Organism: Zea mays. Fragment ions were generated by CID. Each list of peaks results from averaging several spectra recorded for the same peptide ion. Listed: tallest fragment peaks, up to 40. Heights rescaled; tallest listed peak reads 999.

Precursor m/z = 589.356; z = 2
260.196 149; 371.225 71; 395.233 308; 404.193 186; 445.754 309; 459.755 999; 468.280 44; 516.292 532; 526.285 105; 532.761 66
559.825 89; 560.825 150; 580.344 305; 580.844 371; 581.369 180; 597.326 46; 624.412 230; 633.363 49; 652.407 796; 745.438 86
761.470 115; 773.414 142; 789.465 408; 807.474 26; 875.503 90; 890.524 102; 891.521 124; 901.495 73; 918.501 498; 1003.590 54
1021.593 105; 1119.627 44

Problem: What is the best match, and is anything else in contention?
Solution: RPTILAHEIK
How sure: 0.99
Runners-up: nothing close

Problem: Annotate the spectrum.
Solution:
459.76: b8++
652.41: b6
516.29: b9++
918.50: b8
789.47: b7
580.84: parent-NH3++
395.23: b7++
580.34: parent-H2O++
624.41: a6
581.37: b5
260.20: y2
761.47: a7
1021.59: y9
526.29: y4
901.50: b8-NH3
371.23: y3-H2O
1003.59: y9-H2O
633.36: int(PTILAH)
597.33: y5
468.28: b4

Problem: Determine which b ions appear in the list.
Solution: b4, b5, b6, b7, b8 and b9.

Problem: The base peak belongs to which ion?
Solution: The annotation at m/z 459.755 is b8++, which stands for the first 8 residues (RPTILAHE), charge 2+.

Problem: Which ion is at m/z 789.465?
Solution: m/z 789.465 = b7; the first 7 residues (RPTILAH), charge 1+.

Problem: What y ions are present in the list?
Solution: y2, y4, y5 and y9.